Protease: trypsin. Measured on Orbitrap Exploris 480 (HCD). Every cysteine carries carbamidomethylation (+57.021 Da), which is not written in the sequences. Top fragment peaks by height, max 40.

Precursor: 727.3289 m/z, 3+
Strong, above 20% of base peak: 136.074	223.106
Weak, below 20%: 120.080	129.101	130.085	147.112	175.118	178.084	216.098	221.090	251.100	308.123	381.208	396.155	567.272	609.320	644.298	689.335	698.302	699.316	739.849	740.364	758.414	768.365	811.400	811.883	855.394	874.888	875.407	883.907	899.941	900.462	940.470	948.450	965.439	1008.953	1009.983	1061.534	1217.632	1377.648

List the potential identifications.
YSYGSSGTCGVLHLMGESFK
Estimated probability: 99%
Lower-ranked matches: nothing close

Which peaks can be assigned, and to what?
136.074 → imm(Y)
223.106 → a2
883.907 → y17^2
855.394 → y16^2
251.100 → b2
129.101 → y1-H2O
811.883 → y15^2
1008.953 → y19^2
965.439 → y18^2
768.365 → y14^2
811.400 → y7
147.112 → y1
120.080 → imm(F)
1061.534 → y9
948.450 → y8
567.272 → y5
381.208 → y3
396.155 → b3-H2O
1377.648 → y12
698.302 → y6
221.090 → internal YG
739.849 → y13^2
875.407 → y17-NH3^2
689.335 → y12^2
609.320 → y11^2
130.085 → y1-NH3
874.888 → y17-H2O^2
308.123 → internal SYG
1217.632 → y11

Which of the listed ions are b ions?
b2.

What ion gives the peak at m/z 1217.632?
What appears at m/z 1217.632 is y11, namely the last 11 residues (GVLHLMGESFK), charge 1+.

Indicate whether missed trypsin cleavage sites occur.
It has none.

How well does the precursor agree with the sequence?
Calculated m/z 727.3311 implies an error of -3.0 ppm.